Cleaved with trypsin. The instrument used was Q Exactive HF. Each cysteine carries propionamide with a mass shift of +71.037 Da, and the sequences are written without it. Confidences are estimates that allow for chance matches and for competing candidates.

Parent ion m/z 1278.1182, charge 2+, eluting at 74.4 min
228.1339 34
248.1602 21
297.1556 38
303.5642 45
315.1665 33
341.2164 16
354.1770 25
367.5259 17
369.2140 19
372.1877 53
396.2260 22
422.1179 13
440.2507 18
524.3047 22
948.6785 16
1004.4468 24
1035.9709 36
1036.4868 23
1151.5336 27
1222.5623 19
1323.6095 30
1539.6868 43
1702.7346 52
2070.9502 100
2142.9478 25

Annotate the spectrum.
248.16 is y2; 524.30 is y4; 1004.45 is y8; 1151.53 is y9; 1222.56 is y10; 1323.61 is y11; 1539.69 is y13; 1702.73 is y14; 2070.95 is y18; 1035.97 is y18^2+; 228.13 is b2; 315.17 is b3; 297.16 is b3-H2O; 396.23 is b4-H2O; 369.21 is internal PGTI; 372.19 is internal NSVA

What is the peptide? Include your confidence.
INSVAPGTIYSETAFSN(+0.98)YDYLTK (prob. 90%)

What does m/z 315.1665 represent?
Peak at m/z 315.1665, assigned b3: the first 3 residues (INS), charge 1+.

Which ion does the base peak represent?
The ion observed at m/z 2070.9502 is y18. It represents the last 18 residues (PGTIYSETAFSNYDYLTK), charge 1+.